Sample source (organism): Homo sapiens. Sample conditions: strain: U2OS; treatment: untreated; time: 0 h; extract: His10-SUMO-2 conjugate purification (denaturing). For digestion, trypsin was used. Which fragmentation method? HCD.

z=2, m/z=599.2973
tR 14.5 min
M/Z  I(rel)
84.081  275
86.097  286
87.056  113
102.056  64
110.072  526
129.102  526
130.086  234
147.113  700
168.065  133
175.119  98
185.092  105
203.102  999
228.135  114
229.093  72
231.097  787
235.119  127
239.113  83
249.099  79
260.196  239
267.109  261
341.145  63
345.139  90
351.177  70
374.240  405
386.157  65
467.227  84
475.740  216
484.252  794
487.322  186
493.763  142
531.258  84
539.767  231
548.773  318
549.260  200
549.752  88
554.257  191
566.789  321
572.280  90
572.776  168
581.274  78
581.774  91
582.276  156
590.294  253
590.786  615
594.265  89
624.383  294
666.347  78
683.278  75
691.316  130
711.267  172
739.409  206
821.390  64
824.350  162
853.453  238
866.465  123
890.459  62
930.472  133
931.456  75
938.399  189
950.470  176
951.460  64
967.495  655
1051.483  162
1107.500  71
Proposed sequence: TENNDHINLK, 80%; TENNN[Deamidated]HINLK, 10%
More than one sequence is compatible with the scan.
Precursor neutral mass: 1196.580 Da
Assigned peaks for the leading candidate: a2 203.102, y8++ 484.252, b2 231.097, y1 147.113, y8 967.495, precursor-NH3++ 590.786, imm(H) 110.072, y1-H2O 129.102, y3 374.240, y9++ 548.773, y5 624.383, imm(L/I) 86.097, imm(K-NH3) 84.081, precursor-H2O++ 590.294, y2 260.196, y7 853.453, y1-NH3 130.086, y9-H2O++ 539.767, y8-NH3++ 475.740, y6 739.409, b8 938.399, y4 487.322, y8-NH3 950.470, b6 711.267, b7 824.350, b9 1051.483, IN internal 228.135, imm(N) 87.056, b3 345.139, a6 683.278, NN internal 229.093, imm(E) 102.056